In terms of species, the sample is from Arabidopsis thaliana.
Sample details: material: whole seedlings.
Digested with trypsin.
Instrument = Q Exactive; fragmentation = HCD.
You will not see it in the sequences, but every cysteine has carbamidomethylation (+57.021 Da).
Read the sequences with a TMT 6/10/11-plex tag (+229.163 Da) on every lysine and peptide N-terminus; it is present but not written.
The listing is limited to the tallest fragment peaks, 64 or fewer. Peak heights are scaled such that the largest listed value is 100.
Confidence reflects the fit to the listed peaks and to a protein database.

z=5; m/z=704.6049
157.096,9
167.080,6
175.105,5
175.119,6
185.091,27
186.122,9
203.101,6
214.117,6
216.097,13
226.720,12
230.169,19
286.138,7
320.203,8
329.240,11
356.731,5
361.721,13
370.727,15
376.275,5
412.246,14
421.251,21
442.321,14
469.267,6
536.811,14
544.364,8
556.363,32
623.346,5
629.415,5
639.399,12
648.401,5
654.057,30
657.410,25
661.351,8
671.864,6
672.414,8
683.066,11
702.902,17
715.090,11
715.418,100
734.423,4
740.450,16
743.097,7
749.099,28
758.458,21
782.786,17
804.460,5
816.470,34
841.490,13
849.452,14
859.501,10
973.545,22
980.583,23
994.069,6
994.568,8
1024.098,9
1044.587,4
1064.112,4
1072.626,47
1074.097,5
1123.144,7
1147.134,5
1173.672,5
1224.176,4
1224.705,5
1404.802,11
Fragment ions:
175.119 → y1
623.346 → y5
849.452 → y7
1404.802 → y10
702.902 → y10^2
980.583 → y13^2
654.057 → y13^3
1024.098 → y14^2
683.066 → y14^3
715.418 → y15^3
1123.144 → y16^2
749.099 → y16^3
782.786 → y17^3
816.470 → y18^3
329.240 → b1
442.321 → b2
556.363 → b3
657.410 → b4
758.458 → b5
859.501 → b6
973.545 → b7
1072.626 → b8
1173.672 → b9
1064.112 → y15-NH3^2
639.399 → b4-H2O
740.450 → b5-H2O
841.490 → b6-H2O
629.415 → a4
157.096 → int(PS-CO)
167.080 → int(PS-H2O)
175.105 → int(TT-CO)
185.091 → int(PS)
186.122 → int(NV-CO)
203.101 → int(TT)
214.117 → int(NV)
216.097 → int(NT)
286.138 → int(TPS)
230.169 → cleaved tag
First choice: VLNTTTNVTTTPSPTKPTKPETFISR, probability 99%
Modifications: only the fixed ones
Molecular formula: C148[13C]12H267N36[15N]3O48
Error: -2.4 ppm
Explained intensity: 76%
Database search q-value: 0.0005
Observed mass: 3517.988 Da
Stretches of unproven order: P14-K16, P17-K19, P20-E21, T22-S25